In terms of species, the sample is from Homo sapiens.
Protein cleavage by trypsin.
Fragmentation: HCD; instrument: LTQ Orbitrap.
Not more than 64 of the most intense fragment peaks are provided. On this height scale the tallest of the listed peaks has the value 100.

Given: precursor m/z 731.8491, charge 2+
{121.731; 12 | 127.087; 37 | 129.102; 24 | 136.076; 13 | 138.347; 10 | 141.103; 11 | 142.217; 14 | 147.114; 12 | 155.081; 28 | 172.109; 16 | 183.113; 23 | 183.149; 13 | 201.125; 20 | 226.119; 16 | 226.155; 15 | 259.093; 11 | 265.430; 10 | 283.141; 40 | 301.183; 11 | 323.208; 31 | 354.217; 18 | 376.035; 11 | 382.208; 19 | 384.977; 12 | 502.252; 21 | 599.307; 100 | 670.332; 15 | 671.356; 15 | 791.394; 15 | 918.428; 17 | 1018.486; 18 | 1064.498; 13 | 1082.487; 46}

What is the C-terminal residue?
E = glutamate.

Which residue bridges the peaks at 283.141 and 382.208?
Delta = 99.067; match: valine (V) (residue mass 99.068).

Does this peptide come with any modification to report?
Yes (oxidation on M7).

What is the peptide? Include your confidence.
GPQVYTM(+15.99)APPKEE
How sure: near certain

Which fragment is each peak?
127.087,a2
136.076,immonium Y
155.081,b2
226.119,internal PQ
226.155,internal PK
259.093,y2-H2O
283.141,b3
323.208,internal PPK
354.217,a4
382.208,b4
502.252,y4
599.307,y5
670.332,y6
918.428,y8

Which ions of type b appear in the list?
b2, b3 and b4.

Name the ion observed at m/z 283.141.
The peak at m/z 283.141 belongs to b3, i.e. the first 3 residues (GPQ), charge 1+.

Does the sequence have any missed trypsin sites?
1, namely after K11.

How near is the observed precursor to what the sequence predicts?
The error is +1.8 ppm, given a calculated m/z of 731.8478.